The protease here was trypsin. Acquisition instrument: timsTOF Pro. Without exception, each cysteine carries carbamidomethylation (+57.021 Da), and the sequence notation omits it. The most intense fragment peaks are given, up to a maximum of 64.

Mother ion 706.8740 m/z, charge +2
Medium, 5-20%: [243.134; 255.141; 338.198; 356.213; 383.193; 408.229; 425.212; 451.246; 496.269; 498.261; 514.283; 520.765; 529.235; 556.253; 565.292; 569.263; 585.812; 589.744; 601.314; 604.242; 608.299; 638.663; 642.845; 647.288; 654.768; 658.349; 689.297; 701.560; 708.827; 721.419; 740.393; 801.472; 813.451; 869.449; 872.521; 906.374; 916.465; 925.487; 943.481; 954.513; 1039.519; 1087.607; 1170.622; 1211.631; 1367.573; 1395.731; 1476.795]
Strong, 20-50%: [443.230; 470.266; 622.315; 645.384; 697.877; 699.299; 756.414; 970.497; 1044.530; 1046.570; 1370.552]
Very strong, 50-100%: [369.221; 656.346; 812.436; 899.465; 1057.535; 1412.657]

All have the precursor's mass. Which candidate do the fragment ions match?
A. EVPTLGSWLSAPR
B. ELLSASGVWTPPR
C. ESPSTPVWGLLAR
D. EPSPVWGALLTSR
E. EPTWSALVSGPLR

Option: B; peptide: ELLSASGVWTPPR. Matched b and y ion counts: 1 for A, 15 for B, 0 for C, 0 for D and 0 for E.

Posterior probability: 99%
Peaks accounted for: 1057.535 (y10), 812.436 (y7), 369.221 (y3), 899.465 (y8), 656.346 (y5), 470.266 (y4), 970.497 (y9), 1044.530 (b10), 1170.622 (y11), 585.812 (y11^2), 601.314 (b6), 496.269 (b5-H2O), 243.134 (b2), 514.283 (b5), 356.213 (b3), 1039.519 (y10-H2O), 943.481 (b9), 255.141 (y2-NH3)